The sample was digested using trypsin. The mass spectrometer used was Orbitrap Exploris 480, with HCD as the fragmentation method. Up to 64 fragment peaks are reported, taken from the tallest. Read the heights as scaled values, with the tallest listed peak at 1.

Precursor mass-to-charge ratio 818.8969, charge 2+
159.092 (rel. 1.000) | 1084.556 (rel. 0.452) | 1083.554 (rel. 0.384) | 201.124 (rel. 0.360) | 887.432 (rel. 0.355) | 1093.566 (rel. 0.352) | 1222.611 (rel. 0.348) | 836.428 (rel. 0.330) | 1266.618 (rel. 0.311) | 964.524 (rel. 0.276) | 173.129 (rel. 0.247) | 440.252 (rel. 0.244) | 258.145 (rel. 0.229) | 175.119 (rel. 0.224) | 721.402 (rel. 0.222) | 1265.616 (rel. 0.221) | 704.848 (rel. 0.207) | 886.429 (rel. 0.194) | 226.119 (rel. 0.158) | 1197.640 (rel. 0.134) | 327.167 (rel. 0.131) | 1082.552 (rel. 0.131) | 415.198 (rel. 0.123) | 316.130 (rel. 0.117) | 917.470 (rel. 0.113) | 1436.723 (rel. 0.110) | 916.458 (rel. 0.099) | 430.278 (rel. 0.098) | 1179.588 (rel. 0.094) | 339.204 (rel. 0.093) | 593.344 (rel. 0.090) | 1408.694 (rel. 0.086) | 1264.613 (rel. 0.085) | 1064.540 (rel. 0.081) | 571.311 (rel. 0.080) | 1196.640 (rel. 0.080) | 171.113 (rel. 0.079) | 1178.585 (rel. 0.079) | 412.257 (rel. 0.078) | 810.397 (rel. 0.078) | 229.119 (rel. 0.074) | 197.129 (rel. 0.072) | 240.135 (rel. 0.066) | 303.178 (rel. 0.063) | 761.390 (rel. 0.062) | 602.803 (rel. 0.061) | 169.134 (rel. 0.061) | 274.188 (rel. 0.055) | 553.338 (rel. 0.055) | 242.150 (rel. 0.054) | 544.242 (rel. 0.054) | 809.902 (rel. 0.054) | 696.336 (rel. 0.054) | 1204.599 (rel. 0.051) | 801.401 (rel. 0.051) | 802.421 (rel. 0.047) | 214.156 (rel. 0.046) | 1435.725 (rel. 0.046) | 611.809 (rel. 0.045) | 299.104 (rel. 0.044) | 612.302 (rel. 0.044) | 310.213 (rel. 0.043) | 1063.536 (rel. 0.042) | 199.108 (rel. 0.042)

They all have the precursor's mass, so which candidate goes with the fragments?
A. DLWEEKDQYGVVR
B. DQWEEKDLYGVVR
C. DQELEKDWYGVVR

Select A (DLWEEKDQYGVVR). Matched b and y ion counts: 16 for A, 5 for B and 5 for C.

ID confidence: good, 90%
Peak annotations: 159.092 = Imm-W | 201.124 = a2 | 1093.566 = y9 | 1222.611 = y10 | 836.428 = y7 | 964.524 = y8 | 258.145 = internal-EK | 175.119 = y1 | 721.402 = y6 | 704.848 = y11²⁺ | 415.198 = b3 | 316.130 = internal-WE | 430.278 = y4 | 593.344 = y5 | 1408.694 = y11 | 810.397 = precursor-NH3²⁺ | 229.119 = b2 | 240.135 = internal-EK-H2O | 761.390 = y12²⁺ | 602.803 = y10-H2O²⁺ | 274.188 = y2 | 544.242 = b4 | 809.902 = precursor-H2O²⁺ | 696.336 = y11-NH3²⁺ | 1204.599 = y10-H2O | 611.809 = y10²⁺